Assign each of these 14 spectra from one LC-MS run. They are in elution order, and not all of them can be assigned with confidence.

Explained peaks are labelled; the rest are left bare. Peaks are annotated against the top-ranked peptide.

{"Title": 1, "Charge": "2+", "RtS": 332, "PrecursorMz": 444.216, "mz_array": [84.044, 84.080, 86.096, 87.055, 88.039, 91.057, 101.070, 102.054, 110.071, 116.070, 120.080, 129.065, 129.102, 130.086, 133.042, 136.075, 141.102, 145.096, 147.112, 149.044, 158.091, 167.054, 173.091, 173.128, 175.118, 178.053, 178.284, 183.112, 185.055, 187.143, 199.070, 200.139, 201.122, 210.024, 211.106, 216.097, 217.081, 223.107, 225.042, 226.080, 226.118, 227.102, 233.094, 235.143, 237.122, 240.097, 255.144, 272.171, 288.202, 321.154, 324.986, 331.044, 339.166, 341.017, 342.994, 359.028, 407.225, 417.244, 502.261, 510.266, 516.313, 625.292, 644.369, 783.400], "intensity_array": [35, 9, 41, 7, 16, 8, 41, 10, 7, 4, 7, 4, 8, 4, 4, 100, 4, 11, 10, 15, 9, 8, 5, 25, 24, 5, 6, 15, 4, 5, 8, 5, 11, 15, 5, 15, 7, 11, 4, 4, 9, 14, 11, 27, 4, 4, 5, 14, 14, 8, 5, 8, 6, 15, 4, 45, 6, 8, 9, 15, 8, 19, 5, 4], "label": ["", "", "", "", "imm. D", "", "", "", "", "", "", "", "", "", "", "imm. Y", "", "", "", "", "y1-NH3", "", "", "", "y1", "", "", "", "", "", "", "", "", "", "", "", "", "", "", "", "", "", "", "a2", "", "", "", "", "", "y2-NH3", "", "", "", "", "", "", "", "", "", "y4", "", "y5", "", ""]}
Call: YVDATYR (prob. 50%)

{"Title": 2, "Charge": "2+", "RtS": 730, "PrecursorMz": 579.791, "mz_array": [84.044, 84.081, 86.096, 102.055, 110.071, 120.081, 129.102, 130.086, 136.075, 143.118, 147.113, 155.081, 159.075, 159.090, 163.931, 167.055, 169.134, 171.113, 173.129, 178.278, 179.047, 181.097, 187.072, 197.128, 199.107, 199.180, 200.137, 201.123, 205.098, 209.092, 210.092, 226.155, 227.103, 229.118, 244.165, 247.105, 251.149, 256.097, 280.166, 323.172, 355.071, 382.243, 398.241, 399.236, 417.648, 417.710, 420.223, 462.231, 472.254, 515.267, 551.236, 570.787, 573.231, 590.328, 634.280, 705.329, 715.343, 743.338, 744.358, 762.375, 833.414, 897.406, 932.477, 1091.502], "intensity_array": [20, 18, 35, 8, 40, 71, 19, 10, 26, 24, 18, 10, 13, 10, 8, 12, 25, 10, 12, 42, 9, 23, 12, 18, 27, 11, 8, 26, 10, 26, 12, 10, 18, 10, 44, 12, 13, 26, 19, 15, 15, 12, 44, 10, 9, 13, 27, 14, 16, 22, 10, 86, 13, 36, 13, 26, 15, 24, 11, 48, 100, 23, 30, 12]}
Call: no peptide assigned

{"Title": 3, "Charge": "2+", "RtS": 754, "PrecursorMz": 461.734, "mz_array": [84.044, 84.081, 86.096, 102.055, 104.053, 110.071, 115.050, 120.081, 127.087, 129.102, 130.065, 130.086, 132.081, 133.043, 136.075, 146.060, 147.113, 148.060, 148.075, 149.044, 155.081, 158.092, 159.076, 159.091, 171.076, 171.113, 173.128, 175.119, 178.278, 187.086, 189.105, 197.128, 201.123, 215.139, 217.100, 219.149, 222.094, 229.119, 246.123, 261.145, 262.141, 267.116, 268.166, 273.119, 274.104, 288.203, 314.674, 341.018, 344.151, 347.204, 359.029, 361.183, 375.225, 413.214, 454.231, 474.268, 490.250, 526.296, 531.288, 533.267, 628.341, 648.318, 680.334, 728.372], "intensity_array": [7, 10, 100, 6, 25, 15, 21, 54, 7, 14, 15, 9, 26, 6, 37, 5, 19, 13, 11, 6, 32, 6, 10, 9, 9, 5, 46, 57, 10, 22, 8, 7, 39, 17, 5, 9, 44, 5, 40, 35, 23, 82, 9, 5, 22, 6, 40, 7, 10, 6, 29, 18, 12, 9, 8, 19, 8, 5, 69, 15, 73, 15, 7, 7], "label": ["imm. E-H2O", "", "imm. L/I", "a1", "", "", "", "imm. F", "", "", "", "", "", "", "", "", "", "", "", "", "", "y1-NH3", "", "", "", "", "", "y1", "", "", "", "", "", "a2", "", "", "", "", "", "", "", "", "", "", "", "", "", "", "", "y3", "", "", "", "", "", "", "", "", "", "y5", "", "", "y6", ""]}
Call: ELFGETAR (prob. 60%)

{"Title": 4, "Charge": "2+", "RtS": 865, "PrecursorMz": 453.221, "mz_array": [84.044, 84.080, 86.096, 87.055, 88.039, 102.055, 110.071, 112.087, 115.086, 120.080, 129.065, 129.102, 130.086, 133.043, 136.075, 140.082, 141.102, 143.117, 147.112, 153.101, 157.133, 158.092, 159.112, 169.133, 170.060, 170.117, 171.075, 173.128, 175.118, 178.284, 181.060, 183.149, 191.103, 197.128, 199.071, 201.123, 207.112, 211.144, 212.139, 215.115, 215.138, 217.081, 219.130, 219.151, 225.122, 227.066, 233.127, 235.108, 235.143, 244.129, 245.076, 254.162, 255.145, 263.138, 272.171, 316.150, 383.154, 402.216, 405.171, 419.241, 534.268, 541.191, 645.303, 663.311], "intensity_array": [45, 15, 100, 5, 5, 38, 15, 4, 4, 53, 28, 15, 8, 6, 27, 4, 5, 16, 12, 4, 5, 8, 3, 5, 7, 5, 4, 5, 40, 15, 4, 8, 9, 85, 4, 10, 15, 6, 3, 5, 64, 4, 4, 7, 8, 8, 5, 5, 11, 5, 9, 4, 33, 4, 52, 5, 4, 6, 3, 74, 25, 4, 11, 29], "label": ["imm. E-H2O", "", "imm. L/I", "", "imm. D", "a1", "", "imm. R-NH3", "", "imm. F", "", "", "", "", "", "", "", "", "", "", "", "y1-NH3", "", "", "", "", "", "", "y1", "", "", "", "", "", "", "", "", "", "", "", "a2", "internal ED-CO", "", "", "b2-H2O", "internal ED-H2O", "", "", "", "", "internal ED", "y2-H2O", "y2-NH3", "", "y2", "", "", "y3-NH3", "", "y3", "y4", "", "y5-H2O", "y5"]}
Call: EIEDFPR (prob. 99%)
Modified residues: none
From protein: Beta-hexosaminidase subunit alpha (HEXA, P06865)
Residues: 160-166
Protein's organism: Homo sapiens
Order not shown by the fragments: E1-I2

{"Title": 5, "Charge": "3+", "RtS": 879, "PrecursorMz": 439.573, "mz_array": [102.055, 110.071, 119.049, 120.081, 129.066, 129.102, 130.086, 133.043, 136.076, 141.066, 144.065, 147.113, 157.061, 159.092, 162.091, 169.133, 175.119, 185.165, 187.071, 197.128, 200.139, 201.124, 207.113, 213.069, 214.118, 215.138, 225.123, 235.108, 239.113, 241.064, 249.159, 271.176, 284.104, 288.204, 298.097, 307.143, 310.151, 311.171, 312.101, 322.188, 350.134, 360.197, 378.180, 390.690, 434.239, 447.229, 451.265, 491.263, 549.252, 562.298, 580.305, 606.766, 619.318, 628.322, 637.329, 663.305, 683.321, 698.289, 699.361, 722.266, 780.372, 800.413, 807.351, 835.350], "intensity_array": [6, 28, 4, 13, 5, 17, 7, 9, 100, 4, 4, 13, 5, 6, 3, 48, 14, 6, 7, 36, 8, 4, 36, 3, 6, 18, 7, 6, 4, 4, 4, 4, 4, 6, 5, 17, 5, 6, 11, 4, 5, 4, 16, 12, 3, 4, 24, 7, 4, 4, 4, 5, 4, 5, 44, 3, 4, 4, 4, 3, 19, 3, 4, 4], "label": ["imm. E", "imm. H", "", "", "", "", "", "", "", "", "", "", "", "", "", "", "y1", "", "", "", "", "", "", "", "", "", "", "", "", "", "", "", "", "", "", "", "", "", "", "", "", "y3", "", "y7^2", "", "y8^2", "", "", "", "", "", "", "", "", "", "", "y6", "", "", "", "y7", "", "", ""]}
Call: IPVNLPGEHGQR (prob. 60%)

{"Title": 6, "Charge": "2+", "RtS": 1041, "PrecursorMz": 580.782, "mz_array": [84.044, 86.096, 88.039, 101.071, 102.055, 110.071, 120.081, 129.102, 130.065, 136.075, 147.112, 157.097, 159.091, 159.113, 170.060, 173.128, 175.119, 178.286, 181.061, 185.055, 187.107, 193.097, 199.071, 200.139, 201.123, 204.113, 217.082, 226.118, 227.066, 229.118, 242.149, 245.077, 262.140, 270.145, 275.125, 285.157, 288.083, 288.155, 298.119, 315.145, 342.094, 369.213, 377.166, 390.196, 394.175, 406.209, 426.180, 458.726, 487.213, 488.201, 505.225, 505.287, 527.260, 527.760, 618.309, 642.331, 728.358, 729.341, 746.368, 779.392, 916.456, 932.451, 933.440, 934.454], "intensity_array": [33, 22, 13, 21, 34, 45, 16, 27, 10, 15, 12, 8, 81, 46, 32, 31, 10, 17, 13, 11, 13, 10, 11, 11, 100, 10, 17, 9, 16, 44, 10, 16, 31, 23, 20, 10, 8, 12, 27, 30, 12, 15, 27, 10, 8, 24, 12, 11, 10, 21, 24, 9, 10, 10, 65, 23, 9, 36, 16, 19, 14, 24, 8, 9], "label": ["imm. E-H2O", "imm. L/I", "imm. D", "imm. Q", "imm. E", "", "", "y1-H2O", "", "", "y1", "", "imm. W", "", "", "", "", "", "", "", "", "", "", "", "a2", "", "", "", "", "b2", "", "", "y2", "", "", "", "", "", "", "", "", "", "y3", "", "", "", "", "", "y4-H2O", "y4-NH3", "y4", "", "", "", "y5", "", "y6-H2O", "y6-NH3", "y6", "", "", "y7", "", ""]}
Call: VEWQLQDDK (prob. 99%)
Modified residues: none
From protein: NPC intracellular cholesterol transporter 2 (NPC2, P61916)
Residues: 126-134
Protein's organism: Homo sapiens
Order not shown by the fragments: V1-E2

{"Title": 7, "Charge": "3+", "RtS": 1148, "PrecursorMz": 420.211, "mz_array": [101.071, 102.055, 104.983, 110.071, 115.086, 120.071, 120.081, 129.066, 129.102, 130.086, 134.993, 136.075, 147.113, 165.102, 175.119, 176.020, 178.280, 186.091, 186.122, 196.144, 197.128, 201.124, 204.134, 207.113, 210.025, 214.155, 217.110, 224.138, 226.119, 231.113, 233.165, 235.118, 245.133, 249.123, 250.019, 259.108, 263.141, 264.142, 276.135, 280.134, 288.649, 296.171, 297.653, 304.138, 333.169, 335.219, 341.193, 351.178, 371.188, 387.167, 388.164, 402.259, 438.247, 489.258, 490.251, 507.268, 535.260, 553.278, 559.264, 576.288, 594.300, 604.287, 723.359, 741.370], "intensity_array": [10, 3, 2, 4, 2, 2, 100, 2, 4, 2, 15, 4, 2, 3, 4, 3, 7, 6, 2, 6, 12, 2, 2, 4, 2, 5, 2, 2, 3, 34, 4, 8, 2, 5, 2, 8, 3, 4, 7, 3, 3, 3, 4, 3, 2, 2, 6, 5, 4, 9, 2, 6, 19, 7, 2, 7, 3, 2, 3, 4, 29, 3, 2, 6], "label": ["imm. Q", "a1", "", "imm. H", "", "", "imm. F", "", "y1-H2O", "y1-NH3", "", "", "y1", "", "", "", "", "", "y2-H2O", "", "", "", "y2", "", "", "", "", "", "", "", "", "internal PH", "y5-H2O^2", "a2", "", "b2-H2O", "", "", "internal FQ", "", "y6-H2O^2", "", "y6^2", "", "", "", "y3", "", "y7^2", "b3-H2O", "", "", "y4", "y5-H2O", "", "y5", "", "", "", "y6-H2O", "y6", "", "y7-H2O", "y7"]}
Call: EFQLFSS(-18.01)PHGK (prob. 85%); else EFQLFS(-18.01)SPHGK (prob. 5%)
Modified residues: dehydration on S7
From protein: Serotransferrin (TF, P02787)
Residues: 300-310
Protein's organism: Homo sapiens
Order not shown by the fragments: E1-L4

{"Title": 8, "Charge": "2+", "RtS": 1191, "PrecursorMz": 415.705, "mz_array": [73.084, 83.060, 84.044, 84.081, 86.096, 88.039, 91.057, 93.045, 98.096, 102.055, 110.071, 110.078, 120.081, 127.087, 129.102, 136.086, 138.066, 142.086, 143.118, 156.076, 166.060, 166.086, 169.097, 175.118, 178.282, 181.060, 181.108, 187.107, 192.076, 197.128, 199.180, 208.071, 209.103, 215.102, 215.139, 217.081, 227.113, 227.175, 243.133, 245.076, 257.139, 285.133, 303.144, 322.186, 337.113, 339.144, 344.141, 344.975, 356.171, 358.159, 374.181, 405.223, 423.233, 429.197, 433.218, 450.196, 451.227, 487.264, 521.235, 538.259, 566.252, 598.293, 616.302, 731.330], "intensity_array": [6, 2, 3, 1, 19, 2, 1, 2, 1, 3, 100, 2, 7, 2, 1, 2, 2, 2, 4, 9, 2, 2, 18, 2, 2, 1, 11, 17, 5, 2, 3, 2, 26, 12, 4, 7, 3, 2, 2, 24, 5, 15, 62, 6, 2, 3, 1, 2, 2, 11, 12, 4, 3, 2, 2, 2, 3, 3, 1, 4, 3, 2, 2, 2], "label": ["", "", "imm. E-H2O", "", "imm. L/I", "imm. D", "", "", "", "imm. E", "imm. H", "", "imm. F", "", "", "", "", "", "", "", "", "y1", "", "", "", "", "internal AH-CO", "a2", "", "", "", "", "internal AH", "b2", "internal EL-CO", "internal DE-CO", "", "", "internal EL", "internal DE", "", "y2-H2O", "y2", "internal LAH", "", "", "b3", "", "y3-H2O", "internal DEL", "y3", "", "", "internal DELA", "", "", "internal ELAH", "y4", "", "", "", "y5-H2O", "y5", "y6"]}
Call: VDELAHF (prob. 99%)
Modified residues: none
From protein: Melanoma-associated antigen 4 (MAGEA4, P43358)
Residues: 114-120
Protein's organism: Homo sapiens
Order not shown by the fragments: none

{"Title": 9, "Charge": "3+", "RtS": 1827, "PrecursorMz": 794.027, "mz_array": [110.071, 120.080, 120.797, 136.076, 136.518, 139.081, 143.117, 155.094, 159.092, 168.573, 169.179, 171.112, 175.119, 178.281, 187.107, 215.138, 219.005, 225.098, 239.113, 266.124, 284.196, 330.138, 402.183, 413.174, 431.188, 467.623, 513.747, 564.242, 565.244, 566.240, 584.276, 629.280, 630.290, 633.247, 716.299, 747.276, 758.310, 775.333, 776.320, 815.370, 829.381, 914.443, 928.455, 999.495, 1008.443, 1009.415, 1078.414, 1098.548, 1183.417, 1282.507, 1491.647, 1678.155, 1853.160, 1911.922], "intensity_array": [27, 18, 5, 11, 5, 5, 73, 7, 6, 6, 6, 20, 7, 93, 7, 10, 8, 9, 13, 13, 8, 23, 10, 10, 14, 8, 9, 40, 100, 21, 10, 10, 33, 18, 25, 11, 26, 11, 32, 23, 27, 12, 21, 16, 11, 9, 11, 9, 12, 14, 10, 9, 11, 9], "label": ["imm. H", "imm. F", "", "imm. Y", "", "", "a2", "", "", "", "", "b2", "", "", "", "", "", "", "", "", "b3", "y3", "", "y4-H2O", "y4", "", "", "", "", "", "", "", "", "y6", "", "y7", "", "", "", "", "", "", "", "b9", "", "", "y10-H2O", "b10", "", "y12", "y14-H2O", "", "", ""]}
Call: GILGYTEHQVVSSDFNSDTHSS (prob. 90%)
Modified residues: none
From protein: Glyceraldehyde-3-phosphate dehydrogenase (GAPDH, P04406)
Residues: 272-293
Protein's organism: Homo sapiens
Order not shown by the fragments: G1-I2, G4-Q9, V11-F15, S17-D18, H20-S22

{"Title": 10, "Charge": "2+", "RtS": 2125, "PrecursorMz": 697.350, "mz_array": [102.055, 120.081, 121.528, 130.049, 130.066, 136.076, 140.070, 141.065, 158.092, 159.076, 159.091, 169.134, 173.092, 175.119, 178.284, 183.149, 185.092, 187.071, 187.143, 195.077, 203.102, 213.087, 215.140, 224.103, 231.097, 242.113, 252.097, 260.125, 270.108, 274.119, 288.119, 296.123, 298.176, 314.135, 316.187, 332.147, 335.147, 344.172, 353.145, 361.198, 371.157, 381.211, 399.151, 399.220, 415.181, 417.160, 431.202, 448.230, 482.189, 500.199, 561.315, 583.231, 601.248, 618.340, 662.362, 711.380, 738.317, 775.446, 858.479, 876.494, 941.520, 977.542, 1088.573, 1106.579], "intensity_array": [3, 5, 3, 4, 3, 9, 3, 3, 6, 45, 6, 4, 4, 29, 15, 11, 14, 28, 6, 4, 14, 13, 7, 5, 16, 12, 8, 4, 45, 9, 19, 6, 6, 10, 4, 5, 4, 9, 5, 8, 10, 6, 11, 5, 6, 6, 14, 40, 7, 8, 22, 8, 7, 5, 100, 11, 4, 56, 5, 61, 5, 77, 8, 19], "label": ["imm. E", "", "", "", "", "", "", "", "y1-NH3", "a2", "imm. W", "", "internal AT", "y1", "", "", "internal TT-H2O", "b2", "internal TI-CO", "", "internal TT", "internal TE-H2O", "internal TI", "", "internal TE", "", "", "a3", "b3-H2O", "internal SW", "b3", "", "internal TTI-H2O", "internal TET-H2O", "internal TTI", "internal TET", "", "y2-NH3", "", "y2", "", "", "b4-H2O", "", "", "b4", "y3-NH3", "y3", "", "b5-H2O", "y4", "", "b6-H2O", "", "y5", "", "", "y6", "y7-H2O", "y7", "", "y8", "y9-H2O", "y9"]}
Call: DATETTITISWR (prob. 99%)
Modified residues: none
From protein: Fibronectin (FN1, P02751)
Residues: 1915-1926
Protein's organism: Homo sapiens
Order not shown by the fragments: D1-A2

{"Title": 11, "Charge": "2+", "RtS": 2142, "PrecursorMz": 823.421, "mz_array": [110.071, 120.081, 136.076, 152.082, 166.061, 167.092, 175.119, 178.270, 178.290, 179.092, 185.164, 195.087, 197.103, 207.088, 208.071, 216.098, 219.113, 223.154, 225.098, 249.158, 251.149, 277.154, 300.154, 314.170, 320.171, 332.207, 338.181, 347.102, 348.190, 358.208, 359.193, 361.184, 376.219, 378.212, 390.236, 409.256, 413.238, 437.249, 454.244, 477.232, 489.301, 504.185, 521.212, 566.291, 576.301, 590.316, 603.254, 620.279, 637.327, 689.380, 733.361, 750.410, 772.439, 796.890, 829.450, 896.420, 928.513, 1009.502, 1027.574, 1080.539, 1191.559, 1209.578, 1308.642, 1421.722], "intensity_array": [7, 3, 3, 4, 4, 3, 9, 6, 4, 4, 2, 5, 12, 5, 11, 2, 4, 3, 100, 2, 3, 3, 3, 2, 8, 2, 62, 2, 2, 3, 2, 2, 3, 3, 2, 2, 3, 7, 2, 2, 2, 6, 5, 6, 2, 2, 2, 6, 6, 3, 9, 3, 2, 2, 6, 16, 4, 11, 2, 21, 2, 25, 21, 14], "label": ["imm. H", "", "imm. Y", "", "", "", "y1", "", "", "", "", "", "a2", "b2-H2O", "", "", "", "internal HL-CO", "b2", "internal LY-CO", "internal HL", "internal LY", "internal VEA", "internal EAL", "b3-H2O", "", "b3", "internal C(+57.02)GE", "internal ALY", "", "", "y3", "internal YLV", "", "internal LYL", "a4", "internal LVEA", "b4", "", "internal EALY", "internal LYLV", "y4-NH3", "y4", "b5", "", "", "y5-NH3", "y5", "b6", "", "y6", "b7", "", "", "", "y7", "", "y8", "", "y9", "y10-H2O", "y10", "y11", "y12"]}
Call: SHLVEALYLVC(+57.02)GER (prob. 99%)
Modified residues: carbamidomethylation on C11
Order not shown by the fragments: S1-H2, G12-E13

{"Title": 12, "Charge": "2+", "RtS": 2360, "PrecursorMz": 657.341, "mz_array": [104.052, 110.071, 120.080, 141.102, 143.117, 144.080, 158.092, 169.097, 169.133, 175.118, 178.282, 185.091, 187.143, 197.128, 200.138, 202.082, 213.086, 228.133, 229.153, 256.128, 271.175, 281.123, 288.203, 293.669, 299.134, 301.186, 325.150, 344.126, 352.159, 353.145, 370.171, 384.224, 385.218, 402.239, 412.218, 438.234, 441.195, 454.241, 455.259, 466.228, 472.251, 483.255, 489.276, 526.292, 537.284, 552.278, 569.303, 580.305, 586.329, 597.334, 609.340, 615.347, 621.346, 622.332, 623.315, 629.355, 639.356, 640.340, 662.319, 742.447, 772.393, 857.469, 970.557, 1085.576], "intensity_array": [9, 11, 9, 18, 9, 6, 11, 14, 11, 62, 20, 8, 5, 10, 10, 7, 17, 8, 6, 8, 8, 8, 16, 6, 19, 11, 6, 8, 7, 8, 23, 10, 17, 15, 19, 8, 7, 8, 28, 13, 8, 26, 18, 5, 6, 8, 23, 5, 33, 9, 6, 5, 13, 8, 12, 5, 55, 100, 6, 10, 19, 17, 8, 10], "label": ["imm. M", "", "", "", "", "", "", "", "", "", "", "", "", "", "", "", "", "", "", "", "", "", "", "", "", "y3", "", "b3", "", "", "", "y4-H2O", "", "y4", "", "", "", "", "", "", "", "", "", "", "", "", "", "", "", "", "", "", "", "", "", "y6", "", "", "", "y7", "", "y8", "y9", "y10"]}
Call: MPDIDLNLTGPK (prob. 90%)
Modified residues: none
From protein: Neuroblast differentiation-associated protein AHNAK (AHNAK, Q09666)
Residues: 2837-2848
Protein's organism: Homo sapiens
Order not shown by the fragments: M1-P2, N7-L8, G10-K12

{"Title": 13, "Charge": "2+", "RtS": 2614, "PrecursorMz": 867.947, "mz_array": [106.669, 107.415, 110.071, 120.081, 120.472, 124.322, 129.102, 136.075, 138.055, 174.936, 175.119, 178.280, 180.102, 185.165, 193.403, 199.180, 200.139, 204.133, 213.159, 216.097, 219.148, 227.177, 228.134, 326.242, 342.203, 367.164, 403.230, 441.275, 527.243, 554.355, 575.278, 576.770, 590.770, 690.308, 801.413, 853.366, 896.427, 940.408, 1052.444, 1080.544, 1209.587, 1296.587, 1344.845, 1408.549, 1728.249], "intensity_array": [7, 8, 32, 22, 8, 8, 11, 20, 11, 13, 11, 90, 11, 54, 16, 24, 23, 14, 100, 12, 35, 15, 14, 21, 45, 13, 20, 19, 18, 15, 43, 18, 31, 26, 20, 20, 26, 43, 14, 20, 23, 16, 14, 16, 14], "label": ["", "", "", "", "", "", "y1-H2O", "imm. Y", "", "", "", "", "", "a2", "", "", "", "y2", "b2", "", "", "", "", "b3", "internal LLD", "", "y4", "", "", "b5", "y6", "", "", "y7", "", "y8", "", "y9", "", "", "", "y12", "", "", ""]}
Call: LVLLDLQSYDGDAQGK (prob. 99%)
Modified residues: none
From protein: Spermine synthase (SMS, P52788)
Residues: 68-83
Protein's organism: Homo sapiens
Order not shown by the fragments: L1-V2, L6-Q7, G11-D12, A13-Q14, G15-K16

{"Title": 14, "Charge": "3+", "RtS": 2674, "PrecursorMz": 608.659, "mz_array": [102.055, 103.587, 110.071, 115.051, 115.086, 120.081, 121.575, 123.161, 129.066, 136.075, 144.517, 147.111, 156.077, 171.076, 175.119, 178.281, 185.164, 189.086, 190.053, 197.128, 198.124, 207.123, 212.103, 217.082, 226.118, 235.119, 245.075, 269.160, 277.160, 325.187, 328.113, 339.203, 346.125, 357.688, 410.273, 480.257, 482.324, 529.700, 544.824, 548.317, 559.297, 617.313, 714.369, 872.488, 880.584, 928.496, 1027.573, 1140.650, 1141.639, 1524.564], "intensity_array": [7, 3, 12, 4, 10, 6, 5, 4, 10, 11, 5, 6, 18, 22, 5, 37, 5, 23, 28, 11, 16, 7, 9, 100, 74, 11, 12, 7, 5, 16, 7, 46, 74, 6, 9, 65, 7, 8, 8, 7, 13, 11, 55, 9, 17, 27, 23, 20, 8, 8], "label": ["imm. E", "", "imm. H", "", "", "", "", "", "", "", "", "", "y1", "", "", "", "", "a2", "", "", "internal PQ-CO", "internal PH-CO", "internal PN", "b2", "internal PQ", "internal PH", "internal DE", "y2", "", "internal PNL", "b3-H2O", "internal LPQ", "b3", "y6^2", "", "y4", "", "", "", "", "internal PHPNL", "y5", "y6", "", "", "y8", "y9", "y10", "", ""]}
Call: TDELPQLVTLPHPNLH (prob. 99%)
Modified residues: none
From protein: Fibronectin (FN1, P02751)
Residues: 2082-2097
Protein's organism: Homo sapiens
Order not shown by the fragments: T1-D2, L4-Q6, T9-L10, P13-N14

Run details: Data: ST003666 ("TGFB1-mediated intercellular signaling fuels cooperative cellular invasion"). Taxonomy: Homo sapiens. Conditioned media from leader and follower cultures; label-free LC-MS/MS proteomics on Orbitrap Fusion Lumos, searched against human UniProtKB/Swiss-Prot. Sample conditions: material: conditioned medium; strain: leader subpopulation. Proteolysis: trypsin. Note that the data were acquired on Thermo Orbitrap Fusion Lumos Tribrid with HCD fragmentation.